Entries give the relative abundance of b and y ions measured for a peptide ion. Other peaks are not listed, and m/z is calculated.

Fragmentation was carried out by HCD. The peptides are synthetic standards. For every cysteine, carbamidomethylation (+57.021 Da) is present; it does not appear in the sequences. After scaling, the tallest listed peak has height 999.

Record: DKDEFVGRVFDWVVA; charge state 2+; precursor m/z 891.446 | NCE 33
<pre>
189.123: 353 <y2>
244.129: 151 <b2>
359.156: 313 <b3>
488.199: 101 <b4>
597.301: 151 <b10^2+>
654.815: 999 <b11^2+>
747.854: 777 <b12^2+>
797.388: 706 <b13^2+>
846.923: 101 <b14^2+>
947.458: 172 <b8>
1046.526: 121 <b9>
1048.557: 222 <y9>
1147.626: 111 <y10>
1193.595: 172 <b10>
1294.694: 182 <y11>
1308.622: 696 <b11>
1423.737: 101 <y12>
1494.701: 222 <b12>
1538.764: 131 <y13>
1593.770: 222 <b13>
</pre>

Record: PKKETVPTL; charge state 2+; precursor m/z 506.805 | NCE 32
<pre>
132.102: 150 <y1>
226.155: 210 <b2>
233.150: 300 <y2>
330.202: 959 <y3>
342.208: 70 <b6^2+>
354.250: 60 <b3>
390.734: 260 <b7^2+>
429.271: 30 <y4>
441.258: 280 <b8^2+>
483.293: 70 <b4>
584.340: 100 <b5>
683.409: 999 <b6>
780.461: 30 <b7>
787.456: 120 <y7>
881.509: 90 <b8>
915.551: 50 <y8>
</pre>

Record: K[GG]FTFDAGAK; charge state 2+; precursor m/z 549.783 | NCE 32
<pre>
147.113: 130 <y1>
218.150: 60 <y2>
275.171: 130 <y3>
346.208: 430 <y4>
355.179: 10 <y7^2+>
390.214: 140 <b2>
461.235: 140 <y5>
491.261: 80 <b3>
608.304: 220 <y6>
638.330: 20 <b4>
709.352: 999 <y7>
753.357: 50 <b5>
824.394: 20 <b6>
856.420: 430 <y8>
881.415: 30 <b7>
952.452: 20 <b8>
</pre>

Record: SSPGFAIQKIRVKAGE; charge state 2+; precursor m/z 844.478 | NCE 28
<pre>
148.060: 20 <y1>
175.071: 20 <b2>
329.146: 30 <b4>
404.214: 60 <y4>
476.214: 40 <b5>
503.282: 40 <y5>
547.251: 50 <b6>
571.356: 10 <y10^2+>
593.341: 10 <b11^2+>
606.875: 50 <y11^2+>
659.383: 110 <y6>
660.335: 30 <b7>
680.409: 40 <y12^2+>
706.922: 230 <b13^2+>
742.441: 150 <b14^2+>
757.446: 999 <y14^2+>
770.952: 50 <b15^2+>
772.468: 110 <y7>
788.394: 20 <b8>
800.962: 50 <y15^2+>
900.562: 90 <y8>
916.489: 10 <b9>
1028.621: 160 <y9>
1141.705: 100 <y10>
1185.674: 20 <b11>
1212.742: 110 <y11>
1284.742: 10 <b12>
1359.811: 20 <y12>
1416.832: 30 <y13>
1513.885: 10 <y14>
</pre>